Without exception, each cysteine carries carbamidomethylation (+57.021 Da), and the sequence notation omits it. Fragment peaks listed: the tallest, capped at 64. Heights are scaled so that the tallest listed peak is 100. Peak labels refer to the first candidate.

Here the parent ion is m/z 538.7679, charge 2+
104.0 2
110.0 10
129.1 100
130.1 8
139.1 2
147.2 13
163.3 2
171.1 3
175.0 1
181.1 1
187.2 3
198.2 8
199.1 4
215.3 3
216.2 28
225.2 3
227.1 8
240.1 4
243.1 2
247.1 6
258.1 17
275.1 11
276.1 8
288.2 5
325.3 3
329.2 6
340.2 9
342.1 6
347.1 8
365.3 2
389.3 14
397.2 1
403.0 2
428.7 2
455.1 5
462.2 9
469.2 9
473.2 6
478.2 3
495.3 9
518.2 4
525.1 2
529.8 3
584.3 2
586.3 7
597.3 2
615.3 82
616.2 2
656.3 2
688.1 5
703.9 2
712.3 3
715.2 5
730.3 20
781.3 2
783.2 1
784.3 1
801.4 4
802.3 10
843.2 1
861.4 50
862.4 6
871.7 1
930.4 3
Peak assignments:
147.2  y1
276.1  y2
389.3  y3
518.2  y4
615.3  y5
730.3  y6
861.4  y7
495.3  y8 2+
216.2  b2
347.1  b3
462.2  b4
801.4  b7
930.4  b8
129.1  y1-H2O
258.1  y2-H2O
597.3  y5-H2O
712.3  y6-H2O
198.2  b2-H2O
329.2  b3-H2O
529.8  prec-H2O 2+
104.0  imm M
616.2  y5 isotope
862.4  y7 isotope
First choice: SKMDPELEK - almost certain, 99%
Modified residues: none | Precursor mass error: -0.7 ppm | Cleavages seen: 8 of 8 | Neutral mass: 1075.521 Da

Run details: Proteins were cut into peptides with trypsin. Measurements were performed with Orbitrap Fusion Lumos as the instrument. Fragments were measured at unit resolution, so match them within 0.5 m/z.